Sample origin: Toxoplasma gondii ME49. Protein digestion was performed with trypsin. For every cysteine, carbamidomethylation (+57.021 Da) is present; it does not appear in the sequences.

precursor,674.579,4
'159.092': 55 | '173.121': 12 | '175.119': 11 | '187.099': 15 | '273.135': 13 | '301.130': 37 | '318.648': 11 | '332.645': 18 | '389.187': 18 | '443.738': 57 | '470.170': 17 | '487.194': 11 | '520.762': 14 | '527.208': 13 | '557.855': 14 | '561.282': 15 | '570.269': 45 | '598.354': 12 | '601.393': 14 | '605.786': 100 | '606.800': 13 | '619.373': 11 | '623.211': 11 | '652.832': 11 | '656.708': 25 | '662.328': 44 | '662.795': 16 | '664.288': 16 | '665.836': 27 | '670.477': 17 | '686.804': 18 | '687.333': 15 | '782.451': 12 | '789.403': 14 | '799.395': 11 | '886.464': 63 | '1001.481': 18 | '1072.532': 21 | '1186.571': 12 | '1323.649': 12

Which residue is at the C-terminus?
R (arginine).

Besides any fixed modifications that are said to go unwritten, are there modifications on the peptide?
No, none.

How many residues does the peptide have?
23 residues.

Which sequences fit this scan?
HYPEHLSGFAAIWNADPDLEKER - 99%

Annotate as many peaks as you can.
175.119 is y1, 789.403 is y6, 886.464 is y7, 443.738 is y7(2+), 1001.481 is y8, 1072.532 is y9, 1186.571 is y10, 301.130 is b2, 664.288 is b5, 332.645 is b5(2+), 389.187 is b6(2+), 570.269 is b10(2+), 605.786 is b11(2+), 1323.649 is b12, 662.328 is b12(2+), 273.135 is a2, 487.194 is WNAD internal, 159.092 is Imm-W

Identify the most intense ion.
The peak at m/z 605.786 is assigned to b11(2+), which represents the first 11 residues (HYPEHLSGFAA), charge 2+.